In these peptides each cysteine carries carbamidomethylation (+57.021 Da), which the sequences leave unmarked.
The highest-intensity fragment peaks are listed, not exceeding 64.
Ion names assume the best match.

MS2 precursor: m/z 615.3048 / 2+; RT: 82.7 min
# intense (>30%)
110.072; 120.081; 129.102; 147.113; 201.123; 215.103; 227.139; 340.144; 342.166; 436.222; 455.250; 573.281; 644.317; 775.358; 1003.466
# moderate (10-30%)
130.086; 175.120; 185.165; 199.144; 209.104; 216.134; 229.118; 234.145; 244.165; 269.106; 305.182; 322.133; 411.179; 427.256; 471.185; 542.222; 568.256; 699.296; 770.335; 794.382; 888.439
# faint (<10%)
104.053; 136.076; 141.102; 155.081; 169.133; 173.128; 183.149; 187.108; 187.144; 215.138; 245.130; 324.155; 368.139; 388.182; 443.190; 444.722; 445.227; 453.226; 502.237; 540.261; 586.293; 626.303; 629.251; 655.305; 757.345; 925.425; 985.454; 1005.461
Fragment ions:
- 147.11: y1+
- 234.15: y2+
- 305.18: y3+
- 436.22: y4+
- 573.28: y5+
- 644.32: y6+
- 775.36: y7+
- 388.18: y7++
- 888.44: y8+
- 444.72: y8++
- 1003.47: y9+
- 502.24: y9++
- 227.14: b2+
- 342.17: b3+
- 455.25: b4+
- 586.29: b5+
- 794.38: b7+
- 925.43: b8+
- 129.10: y1-H2O+
- 130.09: y1-NH3+
- 216.13: y2-H2O+
- 626.30: y6-H2O+
- 757.35: y7-H2O+
- 985.45: y9-H2O+
- 324.16: b3-H2O+
- 199.14: a2+
- 427.26: a4+
- 187.11: internal-VD-CO
- 201.12: internal-DL-CO
- 209.10: internal-AH
- 215.10: internal-VD
- 229.12: internal-DL
- 245.13: internal-LM
- 269.11: internal-HM
- 340.14: internal-MAH
- 411.18: internal-AHMA
- 453.23: internal-LMAH
- 471.19: internal-MAHM
- 104.05: Imm-M
- 110.07: Imm-H
- 445.23: y8++ isotope
Putative IDs:
* (fo)-VVDLMAHMASK - 85%
* other - 15%
Mods: formylation on the N-terminus
Theoretical neutral mass: 1228.5944 Da
Precursor error: +0.5 ppm
Cleavages seen: 9 of 10
Taxon: Homo sapiens
Stretches of unproven order: V1-V2

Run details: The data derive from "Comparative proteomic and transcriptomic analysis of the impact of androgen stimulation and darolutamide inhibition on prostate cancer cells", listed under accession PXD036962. This sample is of Homo sapiens origin. Experimental condition: strain: VCaP; material: prostate cancer cell line. enzyme=trypsin. Instrument and fragmentation method: Q Exactive Plus, HCD.